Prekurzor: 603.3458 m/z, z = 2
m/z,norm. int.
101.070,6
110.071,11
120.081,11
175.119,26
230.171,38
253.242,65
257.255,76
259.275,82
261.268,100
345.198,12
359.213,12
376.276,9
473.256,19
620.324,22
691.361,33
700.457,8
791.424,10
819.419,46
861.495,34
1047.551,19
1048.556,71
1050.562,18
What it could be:
  (tmt)-DQFAQLVR (99%)
Modified residues: a TMT 6/10/11-plex tag on the N-terminus | Intensity explained: 35% | Bonds covered: 6 of 7 | Order taken from the database: L6-V7
What each peak is: y(1) 175.119; y(7) 861.495; b(1) 345.198; b(2) 473.256; b(3) 620.324; b(4) 691.361; b(5) 819.419; a(5) 791.424; immonium Q 101.070; immonium F 120.081; cleaved tag 230.171

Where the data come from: Biological source: Mytilus galloprovincialis. Conditions of this sample: run type: fraction series; material: gills; mixed conditions: control, solvent control (acetone) and TDCPP 10 µg/L at 7 and 28 days; extract: high pH reversed-phase peptide fraction; fraction: fraction 5. Cleaved with trypsin. Tandem mass spectra were obtained on LTQ Orbitrap Elite.